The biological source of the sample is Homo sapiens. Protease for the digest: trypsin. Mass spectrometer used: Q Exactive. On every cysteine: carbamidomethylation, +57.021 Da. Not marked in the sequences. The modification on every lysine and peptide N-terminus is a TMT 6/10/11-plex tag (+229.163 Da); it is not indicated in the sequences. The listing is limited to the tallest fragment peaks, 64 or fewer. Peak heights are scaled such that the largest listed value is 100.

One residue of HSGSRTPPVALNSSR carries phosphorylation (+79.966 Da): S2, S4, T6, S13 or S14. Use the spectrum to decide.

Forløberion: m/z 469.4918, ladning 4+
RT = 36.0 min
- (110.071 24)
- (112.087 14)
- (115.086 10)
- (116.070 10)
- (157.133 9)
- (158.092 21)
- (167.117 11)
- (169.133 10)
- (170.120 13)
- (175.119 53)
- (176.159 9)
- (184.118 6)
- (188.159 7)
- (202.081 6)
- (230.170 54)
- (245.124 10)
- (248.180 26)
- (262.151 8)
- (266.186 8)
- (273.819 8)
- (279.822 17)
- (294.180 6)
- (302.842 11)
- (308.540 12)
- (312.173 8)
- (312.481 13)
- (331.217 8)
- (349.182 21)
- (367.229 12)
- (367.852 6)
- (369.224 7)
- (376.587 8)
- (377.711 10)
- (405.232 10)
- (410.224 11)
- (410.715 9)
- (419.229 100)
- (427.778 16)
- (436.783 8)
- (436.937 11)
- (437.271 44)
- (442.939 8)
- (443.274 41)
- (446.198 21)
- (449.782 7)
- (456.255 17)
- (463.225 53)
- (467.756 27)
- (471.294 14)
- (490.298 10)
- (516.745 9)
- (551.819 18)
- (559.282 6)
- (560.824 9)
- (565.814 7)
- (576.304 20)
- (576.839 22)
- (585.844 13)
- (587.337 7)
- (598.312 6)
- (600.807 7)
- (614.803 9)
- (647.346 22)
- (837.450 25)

T6 is the modified position, so the peptide reads HSGSRT[+79.9663]PPVALNSSR. With the modification on T6 there is a fit to b5++ at 377.711 and b4 at 598.312; with it on S4 there is not. The site that agrees with b5++ at 377.711 and b4 at 598.312 is T6 and not S2. Looking at y3 at 349.182, y4 at 463.225 and y6 at 647.346, the match is with T6, not with S13.

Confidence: almost certain, 98%
Marked peaks:
mz,ion
110.071,imm. H
112.087,imm. R-NH3
158.092,y1-NH3
175.119,y1
184.118,b1++
202.081,int(NS)
230.170,intact tag
245.124,y2-NH3
262.151,y2
294.180,int(PPV)
312.481,b6+++
349.182,y3
367.229,b1
377.711,b5++
419.229,b6-H3PO4++
446.198,y4-NH3
463.225,y4
467.756,b7-H3PO4++
516.745,b7++
559.282,y5-NH3
565.814,b9-H3PO4++
576.304,y5
598.312,b4
614.803,b9++
647.346,y6
837.450,b6-H3PO4